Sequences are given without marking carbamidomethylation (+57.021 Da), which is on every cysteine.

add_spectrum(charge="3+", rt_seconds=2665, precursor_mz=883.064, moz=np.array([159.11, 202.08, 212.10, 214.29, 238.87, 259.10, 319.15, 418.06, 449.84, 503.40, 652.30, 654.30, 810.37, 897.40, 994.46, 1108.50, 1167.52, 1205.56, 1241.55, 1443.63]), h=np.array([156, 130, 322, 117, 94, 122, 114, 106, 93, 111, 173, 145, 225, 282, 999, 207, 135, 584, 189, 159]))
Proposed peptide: SVCGHLENTSVGNSPNPSSAENSFR - 90%
Modifications: only the fixed ones; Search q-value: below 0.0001; From protein: GRAM domain-containing protein 2B (GRAMD2B, Q96HH9); Residues: 212-236; Species: Homo sapiens; Neutral mass: 2646.170 Da; Residues the ladder does not order: S1-L6, E7-N8, T9-G12, N13-S14, P17-S18, S19-A20, E21-R25
Peak identities: 994.46 [y_9] | 1205.56 [y_11] | 212.10 [int. PN] | 897.40 [b_8] | 810.37 [y_7] | 1108.50 [y_10] | 1241.55 [b_12] | 652.30 [y_5] | 159.11 [a_2] | 654.30 [b_6] | 1167.52 [b_11-NH3] | 202.08 [int. NS] | 259.10 [int. GNS]

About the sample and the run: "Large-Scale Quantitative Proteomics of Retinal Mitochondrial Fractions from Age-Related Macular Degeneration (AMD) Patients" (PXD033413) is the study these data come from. Sample: Homo sapiens. The sample: material: retinal pigment epithelium, organelle-enriched fraction; clinical group: no AMD (Minnesota Grading System stage 1). Enzyme: trypsin. Instrument used: Orbitrap Fusion Lumos.